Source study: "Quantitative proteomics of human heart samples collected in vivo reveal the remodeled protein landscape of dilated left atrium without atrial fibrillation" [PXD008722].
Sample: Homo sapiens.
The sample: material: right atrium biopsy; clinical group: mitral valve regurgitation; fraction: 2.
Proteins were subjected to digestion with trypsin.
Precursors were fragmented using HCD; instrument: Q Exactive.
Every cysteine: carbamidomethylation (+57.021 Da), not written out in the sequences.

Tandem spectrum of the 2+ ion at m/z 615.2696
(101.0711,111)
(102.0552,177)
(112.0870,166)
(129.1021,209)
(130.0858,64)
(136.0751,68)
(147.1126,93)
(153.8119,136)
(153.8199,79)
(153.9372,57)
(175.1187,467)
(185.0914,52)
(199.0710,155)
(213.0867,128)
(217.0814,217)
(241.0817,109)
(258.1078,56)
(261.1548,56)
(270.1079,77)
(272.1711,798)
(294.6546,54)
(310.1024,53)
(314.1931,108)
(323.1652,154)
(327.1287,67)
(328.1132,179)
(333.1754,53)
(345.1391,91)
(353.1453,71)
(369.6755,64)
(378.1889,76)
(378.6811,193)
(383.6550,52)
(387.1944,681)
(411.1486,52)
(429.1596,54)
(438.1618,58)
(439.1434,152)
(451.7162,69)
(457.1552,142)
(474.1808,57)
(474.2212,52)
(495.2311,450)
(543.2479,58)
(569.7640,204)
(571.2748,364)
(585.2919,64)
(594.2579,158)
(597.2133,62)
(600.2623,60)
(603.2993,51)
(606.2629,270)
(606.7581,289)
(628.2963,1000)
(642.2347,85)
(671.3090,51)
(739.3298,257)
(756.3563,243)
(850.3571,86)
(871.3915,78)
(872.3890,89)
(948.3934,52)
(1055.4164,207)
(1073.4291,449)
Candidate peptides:
  (-17.03)-QESEQGPCRR [very high]
Mods: cyclisation to pyroglutamate on the N-terminus
Monoisotopic mass: 1228.5255 Da
Precursor mass error: -0.7 ppm
Intensity explained: 63%
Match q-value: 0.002
Source protein: Insulin-like growth factor-binding protein 5 (IGFBP5, P24593)
Protein positions: 185-194
Species: Homo sapiens
Measured neutral mass: 1228.525 Da
Order not shown by the fragments: Q1-E2, P7-R9
Annotation:
101.0711: imm. Q
102.0552: imm. E
112.0870: imm. R-NH3
175.1187: y1
199.0710: ES-H2O internal
213.0867: a2
217.0814: ES internal
241.0817: b2
258.1078: EQ internal
310.1024: b3-H2O
314.1931: y2-NH3
323.1652: y5(2+)
327.1287: SEQ-H2O internal
328.1132: b3
345.1391: SEQ internal
378.6811: y6-NH3(2+)
387.1944: y6(2+)
429.1596: a4
439.1434: b4-H2O
451.7162: y7(2+)
457.1552: b4
474.1808: ESEQ internal
474.2212: y3-NH3
495.2311: y8(2+)
571.2748: y4-NH3
606.2629: precursor-H2O(2+)
606.7581: precursor-NH3(2+)
628.2963: y5-NH3
642.2347: b6
756.3563: y6-NH3
1055.4164: b9